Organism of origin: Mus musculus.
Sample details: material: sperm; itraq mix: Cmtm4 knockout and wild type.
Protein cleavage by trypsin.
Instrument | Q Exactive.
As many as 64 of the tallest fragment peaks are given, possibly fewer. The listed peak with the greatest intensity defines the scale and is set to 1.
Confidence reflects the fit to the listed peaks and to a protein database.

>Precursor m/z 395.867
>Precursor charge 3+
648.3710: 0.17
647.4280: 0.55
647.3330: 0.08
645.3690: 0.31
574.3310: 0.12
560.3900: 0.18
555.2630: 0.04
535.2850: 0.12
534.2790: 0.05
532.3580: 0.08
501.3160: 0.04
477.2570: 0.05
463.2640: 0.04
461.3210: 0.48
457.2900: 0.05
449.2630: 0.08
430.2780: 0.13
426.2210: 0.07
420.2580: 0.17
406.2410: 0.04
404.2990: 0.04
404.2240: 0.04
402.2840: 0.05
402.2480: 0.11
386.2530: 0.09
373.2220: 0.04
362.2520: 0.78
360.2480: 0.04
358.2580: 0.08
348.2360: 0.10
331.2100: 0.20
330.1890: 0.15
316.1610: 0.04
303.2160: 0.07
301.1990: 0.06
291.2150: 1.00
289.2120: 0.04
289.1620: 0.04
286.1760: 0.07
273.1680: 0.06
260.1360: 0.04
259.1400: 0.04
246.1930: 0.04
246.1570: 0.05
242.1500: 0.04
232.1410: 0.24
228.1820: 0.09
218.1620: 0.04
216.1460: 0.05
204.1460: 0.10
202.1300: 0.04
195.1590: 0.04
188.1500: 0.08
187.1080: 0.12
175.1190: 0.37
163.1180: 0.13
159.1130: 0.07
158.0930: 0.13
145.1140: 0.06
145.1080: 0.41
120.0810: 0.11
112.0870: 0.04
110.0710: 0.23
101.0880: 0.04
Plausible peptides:
#1 (itraq4)-GAGFGPEHNR, 0.99
Mods: an iTRAQ 4-plex tag on the N-terminus
Chemical formula: C48[13C]3H76N17[15N]O15
Bond coverage: 9 of 9
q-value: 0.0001
Source protein: OCIA domain-containing protein 2 (Ociad2, Q9D8W7)
Species: Mus musculus
Observed mass: 1184.579 Da
Residues whose order the peaks leave open: none
Fragment assignments:
* 175.1190 = y1
* 289.1620 = y2
* 426.2210 = y3
* 555.2630 = y4
* 202.1300 = b1
* 273.1680 = b2
* 330.1890 = b3
* 477.2570 = b4
* 534.2790 = b5
* 158.0930 = y1-NH3
* 449.2630 = a4
* 110.0710 = H immonium
* 112.0870 = R-NH3 immonium
* 120.0810 = F immonium
* 145.1080 = whole tag